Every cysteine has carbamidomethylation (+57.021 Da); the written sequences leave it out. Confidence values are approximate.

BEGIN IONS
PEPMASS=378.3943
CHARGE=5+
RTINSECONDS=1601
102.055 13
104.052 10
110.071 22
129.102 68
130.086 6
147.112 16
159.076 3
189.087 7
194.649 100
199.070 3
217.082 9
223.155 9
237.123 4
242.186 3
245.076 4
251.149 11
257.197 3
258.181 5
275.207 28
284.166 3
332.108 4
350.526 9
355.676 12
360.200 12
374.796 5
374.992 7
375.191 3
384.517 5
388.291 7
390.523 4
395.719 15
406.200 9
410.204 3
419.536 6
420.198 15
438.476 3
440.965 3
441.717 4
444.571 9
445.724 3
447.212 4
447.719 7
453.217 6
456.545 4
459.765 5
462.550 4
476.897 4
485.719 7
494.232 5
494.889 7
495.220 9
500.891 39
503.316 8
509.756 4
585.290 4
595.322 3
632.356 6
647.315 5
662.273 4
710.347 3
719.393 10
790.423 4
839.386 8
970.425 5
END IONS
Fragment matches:
  194.649 y3++
  129.102 y1-H2O+
  500.891 b13+++
  275.207 y2+
  110.071 immonium H
  147.112 y1+
  420.198 b7++
  395.719 y7++
  102.055 immonium E
  360.200 y6++
  355.676 b6++
  251.149 b2+
  719.393 y6+
  104.052 immonium M
  223.155 a2+
  217.082 int(SE)
  350.526 y9+++
  503.316 y4+
  839.386 b7+
  189.087 int(SE-CO)
  374.992 precursor-NH3^5
  388.291 y3+
  485.719 b8++
  419.536 b11+++
  632.356 y5+
  130.086 y1-NH3+
  970.425 b8+
  374.796 precursor-H2O^5
  459.765 y8++
  258.181 y2-NH3+
  647.315 y11++
  332.108 int(SED)
  790.423 y7+
  585.290 b10++
  245.076 int(ED)
  390.523 b10+++
  462.550 b12+++
  242.186 int(LK)
  257.197 y2-H2O+
  375.191 precursor-NH3^5 isotope
  595.322 b5+
  710.347 b6+
  159.076 int(AS)
  199.070 int(SE-H2O)
Potential peptides:
* HLKSEDEMKASEDLKK (confident)
Calculated monoisotopic mass: 1886.9408 Da
Share of listed intensity explained: 84%
Bond coverage: 12 of 15
From protein: Myoglobin (MB, P02144)
Location: 49-64
Organism: Homo sapiens
Precursor neutral mass: 1886.935 Da
Order not fixed by the main ion series: H1-L2, K3-E5

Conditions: The sample comes from Homo sapiens. Digestion of the proteins employed trypsin. Fragmentation used: HCD.